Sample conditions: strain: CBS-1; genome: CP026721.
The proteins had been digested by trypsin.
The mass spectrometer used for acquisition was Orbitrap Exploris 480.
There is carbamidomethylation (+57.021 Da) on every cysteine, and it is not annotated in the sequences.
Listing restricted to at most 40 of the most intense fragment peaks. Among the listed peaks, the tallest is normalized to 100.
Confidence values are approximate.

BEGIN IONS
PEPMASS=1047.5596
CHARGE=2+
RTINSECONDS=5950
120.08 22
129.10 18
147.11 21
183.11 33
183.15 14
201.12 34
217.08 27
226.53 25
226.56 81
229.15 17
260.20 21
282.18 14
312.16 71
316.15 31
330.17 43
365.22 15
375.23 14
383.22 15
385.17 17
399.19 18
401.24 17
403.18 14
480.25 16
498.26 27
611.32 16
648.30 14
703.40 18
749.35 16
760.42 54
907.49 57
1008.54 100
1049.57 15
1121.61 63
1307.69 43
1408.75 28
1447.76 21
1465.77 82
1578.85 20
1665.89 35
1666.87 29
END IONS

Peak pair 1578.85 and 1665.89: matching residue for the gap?
The residue mass of serine (S) is 87.03, which matches the gap of 87.04.

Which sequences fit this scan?
ISEVSLGTWLTFGSQLDLK
How sure: very strong, 99%

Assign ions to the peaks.
120.08 = imm(F), 129.10 = y1-H2O, 147.11 = y1, 183.11 = b2-H2O, 201.12 = b2, 217.08 = int(SE), 260.20 = y2, 312.16 = b3-H2O, 316.15 = int(SEV), 330.17 = b3, 375.23 = y3, 403.18 = int(SEVS), 498.26 = b5-H2O, 703.40 = y6, 760.42 = y7, 907.49 = y8, 1008.54 = y9, 1121.61 = y10, 1307.69 = y11, 1408.75 = y12, 1447.76 = y13-H2O, 1465.77 = y13, 1578.85 = y14, 1665.89 = y15

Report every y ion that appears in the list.
y1, y2, y3, y6, y7, y8, y9, y10, y11, y12, y13, y14 and y15.